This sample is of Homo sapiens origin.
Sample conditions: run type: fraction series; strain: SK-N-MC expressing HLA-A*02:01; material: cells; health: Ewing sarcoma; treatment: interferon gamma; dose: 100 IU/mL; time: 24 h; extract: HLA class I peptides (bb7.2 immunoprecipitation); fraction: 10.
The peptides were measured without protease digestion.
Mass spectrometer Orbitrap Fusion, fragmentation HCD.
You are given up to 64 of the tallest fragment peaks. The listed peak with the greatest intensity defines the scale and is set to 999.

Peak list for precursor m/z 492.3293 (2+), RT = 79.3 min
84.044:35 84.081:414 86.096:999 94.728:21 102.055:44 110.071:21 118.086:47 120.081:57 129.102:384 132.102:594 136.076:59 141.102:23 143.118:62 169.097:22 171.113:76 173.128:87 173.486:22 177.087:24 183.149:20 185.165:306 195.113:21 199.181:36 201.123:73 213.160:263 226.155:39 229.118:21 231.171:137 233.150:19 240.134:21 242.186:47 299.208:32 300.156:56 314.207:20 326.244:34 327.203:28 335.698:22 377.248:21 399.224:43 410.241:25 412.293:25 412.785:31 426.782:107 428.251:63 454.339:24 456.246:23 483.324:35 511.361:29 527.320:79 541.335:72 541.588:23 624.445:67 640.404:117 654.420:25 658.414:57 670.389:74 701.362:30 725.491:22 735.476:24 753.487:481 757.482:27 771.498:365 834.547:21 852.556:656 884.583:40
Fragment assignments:
y(1) +I 132.102
y(2) +V 231.171
y(6) 658.414
y(7) +L 771.498
y(8) +L 884.583
b(2) +VL 213.160
b(3) +L 326.244
b(4) +K 454.339
b(5) +G 511.361
b(6) +L 624.445
b(7) +E 753.487
b(7)++ 377.248
b(8) +V 852.556
b(8)++ 426.782
y(6)-H2O 640.404
b(7)-H2O 735.476
b(8)-H2O 834.547
a(2) 185.165
a(7) 725.491
prec-H2O++ 483.324
internal-GL-CO 143.118
internal-GL 171.113
internal-EV-CO 201.123
internal-EV 229.118
internal-LK 242.186
internal-LKG 299.208
internal-GLE 300.156
internal-GLEV 399.224
internal-LLKG 412.293
internal-KGLE 428.251
E-H2O immonium 84.044
K-NH3 immonium 84.081
L/I immonium 86.096
E immonium 102.055
Proposed peptide: VLLKGLEVI
Confidence in the match: 99%
Modified residues: none
Elemental formula: C47H86N10O12
Precursor mass error: +1.4 ppm
Share of listed intensity explained: 79%
Backbone bonds with an ion: 8 of 8